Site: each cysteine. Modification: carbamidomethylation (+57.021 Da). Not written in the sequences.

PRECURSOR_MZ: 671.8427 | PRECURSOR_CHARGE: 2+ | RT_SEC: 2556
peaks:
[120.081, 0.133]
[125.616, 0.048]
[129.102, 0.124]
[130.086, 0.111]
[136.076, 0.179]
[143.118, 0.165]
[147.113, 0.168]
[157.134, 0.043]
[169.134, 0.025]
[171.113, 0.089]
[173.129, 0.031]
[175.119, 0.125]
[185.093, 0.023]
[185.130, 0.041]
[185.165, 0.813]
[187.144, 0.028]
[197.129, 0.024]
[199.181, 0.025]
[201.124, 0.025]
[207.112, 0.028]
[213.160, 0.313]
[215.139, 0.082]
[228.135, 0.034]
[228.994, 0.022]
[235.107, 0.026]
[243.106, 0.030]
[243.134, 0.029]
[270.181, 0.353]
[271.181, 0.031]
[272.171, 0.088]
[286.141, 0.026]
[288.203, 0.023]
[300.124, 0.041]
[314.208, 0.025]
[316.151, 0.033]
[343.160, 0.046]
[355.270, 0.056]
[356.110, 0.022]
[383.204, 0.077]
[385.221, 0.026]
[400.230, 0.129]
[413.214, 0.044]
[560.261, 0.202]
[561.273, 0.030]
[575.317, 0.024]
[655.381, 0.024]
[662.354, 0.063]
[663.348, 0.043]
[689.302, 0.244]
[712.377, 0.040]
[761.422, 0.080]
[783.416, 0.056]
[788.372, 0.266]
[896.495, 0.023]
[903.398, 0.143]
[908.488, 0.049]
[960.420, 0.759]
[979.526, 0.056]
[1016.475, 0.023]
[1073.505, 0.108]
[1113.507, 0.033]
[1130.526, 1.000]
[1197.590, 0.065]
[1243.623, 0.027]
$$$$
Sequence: LSDMLAHLESAR (0.90)
Formula: C56H95N17O19S
Monoisotopic mass: 1341.6711 Da
Precursor mass error: -0.2 ppm
Backbone bonds with an ion: 7 of 11
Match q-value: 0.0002
Measured neutral mass: 1341.671 Da
Annotation:
y1 175.119
y7-H2O 2+ 383.204
y7 783.416
y6 712.377
b3 316.151
a2 173.129
b2 201.124
y5 575.317
y8 896.495

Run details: Experimental condition: organism: Metallosphaera javensis; material: whole cells; treatment: none (host monoculture). Protease used: trypsin. Fragmentation was carried out by HCD, with Orbitrap Exploris 480 as the instrument.